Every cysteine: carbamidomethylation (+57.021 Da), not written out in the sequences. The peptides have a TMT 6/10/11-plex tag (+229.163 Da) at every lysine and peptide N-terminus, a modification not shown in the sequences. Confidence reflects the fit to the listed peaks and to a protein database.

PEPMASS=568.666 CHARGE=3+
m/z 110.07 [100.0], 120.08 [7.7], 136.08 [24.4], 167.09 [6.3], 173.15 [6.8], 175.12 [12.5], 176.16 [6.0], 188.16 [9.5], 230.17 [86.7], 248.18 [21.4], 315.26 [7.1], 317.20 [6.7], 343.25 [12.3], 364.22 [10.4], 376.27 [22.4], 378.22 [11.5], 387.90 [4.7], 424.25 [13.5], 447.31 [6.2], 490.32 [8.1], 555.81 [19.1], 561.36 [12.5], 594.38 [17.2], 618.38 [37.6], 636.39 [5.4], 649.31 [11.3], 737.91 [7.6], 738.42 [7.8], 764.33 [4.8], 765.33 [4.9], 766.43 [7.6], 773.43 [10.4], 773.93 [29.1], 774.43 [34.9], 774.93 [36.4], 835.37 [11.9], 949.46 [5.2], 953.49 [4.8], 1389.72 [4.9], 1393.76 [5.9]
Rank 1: SSSFKDFAK, probability 90%
Monoisotopic mass: 1702.9863 Da; Explained intensity: 25%; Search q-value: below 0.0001; From protein: SAM and SH3 domain-containing protein 3 (Sash3, Q8K352); Protein positions: 25-33; Protein's organism: Mus musculus; Observed mass: 1702.976 Da; Residues whose order the peaks leave open: S2-D6
Peaks accounted for: 120.08 [immonium F] | 230.17 [tag ion] | 317.20 [b1] | 376.27 [y1] | 447.31 [y2] | 555.81 [b6(2+)] | 594.38 [y3]

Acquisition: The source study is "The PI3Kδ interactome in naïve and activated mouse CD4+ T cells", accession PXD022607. Sample species: Mus musculus. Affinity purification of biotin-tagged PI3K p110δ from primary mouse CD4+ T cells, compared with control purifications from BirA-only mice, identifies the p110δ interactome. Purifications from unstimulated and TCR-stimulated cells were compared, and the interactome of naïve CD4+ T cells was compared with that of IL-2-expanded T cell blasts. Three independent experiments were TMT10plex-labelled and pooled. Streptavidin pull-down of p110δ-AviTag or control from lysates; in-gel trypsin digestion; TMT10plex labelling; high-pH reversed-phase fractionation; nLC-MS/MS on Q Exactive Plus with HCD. Sample details: material: CD4+ T cell blasts; extract: streptavidin affinity purification; mixed: p110δ-AviTag vs control pull-down, unstimulated vs TCR-stimulated. enzyme=trypsin. Instrument and fragmentation method: Q Exactive Plus, HCD.